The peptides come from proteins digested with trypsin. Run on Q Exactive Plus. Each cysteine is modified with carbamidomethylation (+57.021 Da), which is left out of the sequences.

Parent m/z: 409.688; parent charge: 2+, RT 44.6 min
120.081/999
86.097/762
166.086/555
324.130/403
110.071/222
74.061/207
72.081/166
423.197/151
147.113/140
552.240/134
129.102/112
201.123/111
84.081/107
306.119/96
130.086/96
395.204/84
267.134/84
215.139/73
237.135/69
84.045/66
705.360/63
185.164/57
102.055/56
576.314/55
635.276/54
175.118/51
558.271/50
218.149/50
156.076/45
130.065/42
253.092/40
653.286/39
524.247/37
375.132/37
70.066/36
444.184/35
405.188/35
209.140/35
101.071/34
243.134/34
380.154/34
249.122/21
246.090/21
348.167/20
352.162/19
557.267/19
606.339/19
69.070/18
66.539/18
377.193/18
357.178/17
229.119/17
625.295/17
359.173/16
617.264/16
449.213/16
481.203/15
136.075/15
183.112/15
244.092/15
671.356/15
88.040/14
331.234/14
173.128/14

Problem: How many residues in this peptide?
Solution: It contains 7 residues.

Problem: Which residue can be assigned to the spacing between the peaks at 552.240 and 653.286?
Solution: The match is threonine (T): gap 101.046, residue mass 101.048.

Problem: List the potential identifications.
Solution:
  ADHVETF	0.85
  something unlisted	0.15

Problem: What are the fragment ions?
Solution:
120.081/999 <immonium F>
86.097/762 <n/a>
166.086/555 <y1+>
324.130/403 <b3+>
110.071/222 <immonium H>
74.061/207 <immonium T>
72.081/166 <immonium V>
423.197/151 <b4+>
147.113/140 <n/a>
552.240/134 <b5+>
129.102/112 <n/a>
201.123/111 <int VE-CO>
84.081/107 <n/a>
306.119/96 <b3-H2O+>
130.086/96 <n/a>
395.204/84 <a4+>
267.134/84 <y2+>
215.139/73 <n/a>
237.135/69 <int HV>
84.045/66 <immonium E-H2O>
705.360/63 <n/a>
185.164/57 <n/a>
102.055/56 <immonium E>
576.314/55 <n/a>
635.276/54 <b6-H2O+>
175.118/51 <n/a>
558.271/50 <n/a>
218.149/50 <n/a>
156.076/45 <n/a>
130.065/42 <n/a>
253.092/40 <int DH>
653.286/39 <b6+>
524.247/37 <a5+>
375.132/37 <n/a>
70.066/36 <n/a>
444.184/35 <n/a>
405.188/35 <b4-H2O+>
209.140/35 <int HV-CO>
101.071/34 <n/a>
243.134/34 <n/a>
380.154/34 <n/a>
249.122/21 <y2-H2O+>
246.090/21 <n/a>
348.167/20 <n/a>
352.162/19 <int DHV>
557.267/19 <n/a>
606.339/19 <n/a>
69.070/18 <n/a>
66.539/18 <n/a>
377.193/18 <n/a>
357.178/17 <n/a>
229.119/17 <int VE>
625.295/17 <a6+>
359.173/16 <n/a>
617.264/16 <n/a>
449.213/16 <n/a>
481.203/15 <int DHVE>
136.075/15 <n/a>
183.112/15 <n/a>
244.092/15 <n/a>
671.356/15 <n/a>
88.040/14 <immonium D>
331.234/14 <n/a>
173.128/14 <n/a>

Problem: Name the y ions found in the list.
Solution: y1 and y2.